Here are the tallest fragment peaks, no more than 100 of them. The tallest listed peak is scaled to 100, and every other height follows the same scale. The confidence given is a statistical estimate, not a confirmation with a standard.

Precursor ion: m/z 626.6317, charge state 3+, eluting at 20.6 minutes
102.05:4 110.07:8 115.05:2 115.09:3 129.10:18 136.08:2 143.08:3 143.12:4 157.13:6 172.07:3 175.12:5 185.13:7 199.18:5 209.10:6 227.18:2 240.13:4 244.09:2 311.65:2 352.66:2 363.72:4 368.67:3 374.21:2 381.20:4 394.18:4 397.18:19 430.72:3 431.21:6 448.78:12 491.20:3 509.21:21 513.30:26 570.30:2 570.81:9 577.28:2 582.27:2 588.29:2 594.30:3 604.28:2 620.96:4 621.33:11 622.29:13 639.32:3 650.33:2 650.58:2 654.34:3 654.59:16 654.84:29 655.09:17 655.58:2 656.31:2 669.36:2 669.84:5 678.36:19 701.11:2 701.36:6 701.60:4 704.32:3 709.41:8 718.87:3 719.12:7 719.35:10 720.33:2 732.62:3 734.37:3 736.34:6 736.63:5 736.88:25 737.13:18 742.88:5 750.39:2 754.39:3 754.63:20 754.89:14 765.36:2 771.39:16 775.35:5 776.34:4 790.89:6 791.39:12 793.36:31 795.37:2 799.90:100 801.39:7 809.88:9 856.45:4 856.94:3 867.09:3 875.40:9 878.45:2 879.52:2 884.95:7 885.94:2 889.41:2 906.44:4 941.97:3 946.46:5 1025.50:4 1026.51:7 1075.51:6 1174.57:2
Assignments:
b13-H2O++ 791.39
y14++ 875.40
y13++ 809.88
imm H 110.07
y8 1075.51
y7 946.46
precursor-NH3+++ 620.96
imm E 102.05
b6 704.32
y4 582.27
y9 1174.57
b6++ 352.66
imm Y 136.08
Call: KMGYSHVENLHRFEM - probable
PTMs: none
Elemental formula: C82H124N24O23S2
Calculated mass: 1876.8713 Da
Precursor mass error: +1.1 ppm
Share of listed intensity explained: 9%
Bond coverage: 6 of 14
Likely interfering peptide: HAGQDLNGIGGENTDEGLPVRAAGR/4 at m/z 626.81, with y1 175.12, b2 209.10, y4 374.21, b5 509.21, b6 622.29, b7 736.34, b8 793.36, b9 906.44

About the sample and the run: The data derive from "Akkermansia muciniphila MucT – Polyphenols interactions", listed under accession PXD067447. The material is from Akkermansia muciniphila ATCC BAA-835. The sample: strain: MucT (ATCC BAA-835); material: cells; medium: basal medium; treatment: vehicle control; time: 12 h. Digestion was done with trypsin. The peptide ions were fragmented by HCD; the mass spectrometer was Orbitrap Exploris 480.